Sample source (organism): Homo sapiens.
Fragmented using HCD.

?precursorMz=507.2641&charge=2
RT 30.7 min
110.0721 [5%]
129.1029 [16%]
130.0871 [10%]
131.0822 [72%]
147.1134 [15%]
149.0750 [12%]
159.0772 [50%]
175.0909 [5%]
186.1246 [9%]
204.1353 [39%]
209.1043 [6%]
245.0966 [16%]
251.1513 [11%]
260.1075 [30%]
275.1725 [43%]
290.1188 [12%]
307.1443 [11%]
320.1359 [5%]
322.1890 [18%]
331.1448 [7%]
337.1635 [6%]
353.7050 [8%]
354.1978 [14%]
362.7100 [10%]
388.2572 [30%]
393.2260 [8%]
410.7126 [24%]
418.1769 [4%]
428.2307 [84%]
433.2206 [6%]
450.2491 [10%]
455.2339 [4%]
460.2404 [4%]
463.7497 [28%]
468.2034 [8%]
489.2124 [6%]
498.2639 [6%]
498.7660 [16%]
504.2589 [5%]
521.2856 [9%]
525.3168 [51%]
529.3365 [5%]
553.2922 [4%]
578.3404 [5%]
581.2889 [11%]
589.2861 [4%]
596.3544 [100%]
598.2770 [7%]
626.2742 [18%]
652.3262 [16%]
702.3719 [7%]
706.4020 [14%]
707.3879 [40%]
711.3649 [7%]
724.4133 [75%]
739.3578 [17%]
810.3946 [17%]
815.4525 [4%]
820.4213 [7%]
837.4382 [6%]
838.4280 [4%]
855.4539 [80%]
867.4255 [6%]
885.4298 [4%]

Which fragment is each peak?
147.1134 is y1 +K, 204.1353 is y2 +G, 275.1725 is y3 +A, 388.2572 is y4 +L, 525.3168 is y5 +H, 596.3544 is y6 +A, 724.4133 is y7 +Q, 362.7100 is y7(2+), 855.4539 is y8 +M, 428.2307 is y8(2+), 463.7497 is y9(2+) +A, 159.0772 is b2 +SA, 290.1188 is b3 +M, 418.1769 is b4 +Q, 489.2124 is b5 +A, 626.2742 is b6 +H, 739.3578 is b7 +L, 810.3946 is b8 +A, 867.4255 is b9 +G, 129.1029 is y1-H2O, 130.0871 is y1-NH3, 186.1246 is y2-H2O, 707.3879 is y7-NH3, 354.1978 is y7-NH3(2+), 838.4280 is y8-NH3, 455.2339 is y9-NH3(2+), 131.0822 is a2, 598.2770 is a6, 711.3649 is a7, 498.2639 is precursor-H2O(2+), 209.1043 is int AH, 251.1513 is int HL, 260.1075 is int MQ, 322.1890 is int AHL, 331.1448 is int AMQ, 337.1635 is int QAH, 393.2260 is int AHLA, 450.2491 is int QAHL, 468.2034 is int MQAH, 110.0721 is H immonium

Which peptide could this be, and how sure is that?
#1 SAMQAHLAGK [0.99]

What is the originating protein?
Forkhead box protein P3 (FOXP3, Q9BZS1), residues 254 to 263.

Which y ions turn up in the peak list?
y1, y2, y3, y4, y5, y6, y7, y8 and y9.

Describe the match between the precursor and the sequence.
Calculation gives m/z 507.2635, hence an error of +1.2 ppm.